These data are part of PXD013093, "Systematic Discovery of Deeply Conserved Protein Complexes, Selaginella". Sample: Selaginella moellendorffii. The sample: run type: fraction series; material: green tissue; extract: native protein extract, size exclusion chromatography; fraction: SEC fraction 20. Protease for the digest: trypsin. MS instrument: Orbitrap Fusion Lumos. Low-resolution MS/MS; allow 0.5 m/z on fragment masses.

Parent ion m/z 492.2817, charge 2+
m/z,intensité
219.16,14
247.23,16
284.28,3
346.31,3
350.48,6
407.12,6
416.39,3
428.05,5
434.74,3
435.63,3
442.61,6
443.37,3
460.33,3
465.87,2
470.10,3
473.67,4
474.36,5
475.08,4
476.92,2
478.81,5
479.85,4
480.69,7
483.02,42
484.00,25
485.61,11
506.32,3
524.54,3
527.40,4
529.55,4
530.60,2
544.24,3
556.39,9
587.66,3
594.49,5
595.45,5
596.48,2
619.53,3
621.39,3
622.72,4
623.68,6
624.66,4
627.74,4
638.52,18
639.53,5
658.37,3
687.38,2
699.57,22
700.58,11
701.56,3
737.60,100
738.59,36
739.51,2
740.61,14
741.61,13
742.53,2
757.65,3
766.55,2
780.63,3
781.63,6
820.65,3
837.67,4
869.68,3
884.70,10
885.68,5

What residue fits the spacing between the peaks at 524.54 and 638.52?
Peak-to-peak difference 113.98; matches asparagine (N), residue mass 114.04.

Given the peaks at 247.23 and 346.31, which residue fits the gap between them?
The difference is 99.08, which corresponds to valine (V), residue mass 99.07.

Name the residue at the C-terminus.
K = lysine.

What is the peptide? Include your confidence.
* VFVNTYLK (good)

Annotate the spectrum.
524.54 y4, 638.52 y5, 737.60 y6, 884.70 y7, 247.23 b2, 346.31 b3, 460.33 b4, 837.67 b7, 820.65 b7-NH3, 219.16 a2, 483.02 precursor-H2O^2+, 639.53 y5 isotope, 738.59 y6 isotope, 885.68 y7 isotope

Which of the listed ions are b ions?
b2, b3, b4 and b7.

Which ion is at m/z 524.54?
The peak at m/z 524.54 is the ion y4, which here means the last 4 residues (TYLK), charge 1+.

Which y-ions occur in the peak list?
y4, y5, y6 and y7.

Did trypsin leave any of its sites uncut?
None were missed.